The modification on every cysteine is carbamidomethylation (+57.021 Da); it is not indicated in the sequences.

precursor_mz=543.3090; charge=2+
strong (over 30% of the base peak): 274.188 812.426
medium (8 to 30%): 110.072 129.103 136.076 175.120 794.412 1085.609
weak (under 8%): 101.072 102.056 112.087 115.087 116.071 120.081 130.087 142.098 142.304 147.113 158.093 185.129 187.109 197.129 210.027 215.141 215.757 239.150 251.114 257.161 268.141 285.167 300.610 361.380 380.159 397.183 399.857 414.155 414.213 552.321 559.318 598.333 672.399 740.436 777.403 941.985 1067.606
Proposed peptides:
#1 QRELAVDVR, confident, 99%
Formula: C45H80N16O15; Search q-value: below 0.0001; Protein match: 2Fe-2S ferredoxin-type domain-containing protein (HMPREF9195_01262, A0AA87NM43); Residues: 13-21
Ion assignments: 101.07: a1, 102.06: immonium E, 112.09: immonium R-NH3, 158.09: y1-NH3, 175.12: y1, 185.13: internal-LA, 257.16: y2-NH3, 268.14: b2-NH3, 274.19: y2, 285.17: b2, 397.18: b3-NH3, 414.21: b3, 559.32: y5, 598.33: b5, 672.40: y6, 794.41: b7-H2O, 812.43: b7, 1085.61: p

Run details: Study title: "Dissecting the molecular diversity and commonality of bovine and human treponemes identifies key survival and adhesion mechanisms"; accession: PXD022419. Sample details: material: cell pellet. The proteins had been digested by trypsin. The instrument was Q Exactive.